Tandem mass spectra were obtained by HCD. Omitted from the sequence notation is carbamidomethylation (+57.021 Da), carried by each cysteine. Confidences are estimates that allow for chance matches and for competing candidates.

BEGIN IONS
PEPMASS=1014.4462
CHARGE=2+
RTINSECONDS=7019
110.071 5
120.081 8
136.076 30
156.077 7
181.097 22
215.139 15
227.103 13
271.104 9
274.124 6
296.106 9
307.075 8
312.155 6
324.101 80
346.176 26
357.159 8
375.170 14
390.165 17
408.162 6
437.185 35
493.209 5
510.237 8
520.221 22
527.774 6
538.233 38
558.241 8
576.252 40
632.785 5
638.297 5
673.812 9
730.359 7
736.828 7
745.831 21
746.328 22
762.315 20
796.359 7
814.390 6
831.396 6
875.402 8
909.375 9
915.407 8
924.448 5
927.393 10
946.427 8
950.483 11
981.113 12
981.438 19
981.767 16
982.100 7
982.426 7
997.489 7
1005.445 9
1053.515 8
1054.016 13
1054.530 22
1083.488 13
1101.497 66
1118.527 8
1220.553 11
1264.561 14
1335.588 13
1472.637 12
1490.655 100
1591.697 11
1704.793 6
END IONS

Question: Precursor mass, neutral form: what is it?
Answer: First m/z − 1.00728, then × 2: 2026.878 Da.

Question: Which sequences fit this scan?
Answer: YCLTPEYPELGEPAHN(deam)H
Probability: 0.99
Close rivals: n/a

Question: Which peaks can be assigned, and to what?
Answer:
  1490.655 y13
  324.101 b2
  1101.497 y10
  576.252 y5
  538.233 b4
  437.185 b3
  136.076 imm(Y)
  520.221 b4-H2O
  746.328 y13^2+ M+1
  745.831 y13^2+
  762.315 y7
  390.165 PEY internal
  215.139 LT internal
  1264.561 y11
  375.170 CLT internal
  227.103 PE internal
  1083.488 y10-H2O
  1472.637 y13-H2O
  1591.697 y14
  927.393 b7
  271.104 y2
  909.375 b7-H2O
  296.106 a2
  1005.445 prec-H2O^2+
  357.159 CLT-H2O internal
  510.237 a4
  875.402 y8
  796.359 y14^2+
  156.077 y1
  736.828 y13-H2O^2+
  408.162 y3
  274.124 CL internal
  1704.793 y15
  110.071 imm(H)
  632.785 y11^2+

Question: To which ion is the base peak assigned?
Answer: The peak at m/z 1490.655 is y13: the last 13 residues (PEYPELGEPAHNH), charge 1+.

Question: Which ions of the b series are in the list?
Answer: b2, b3, b4 and b7.

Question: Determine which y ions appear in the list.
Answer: y1, y2, y3, y5, y7, y8, y10, y11, y13, y14 and y15.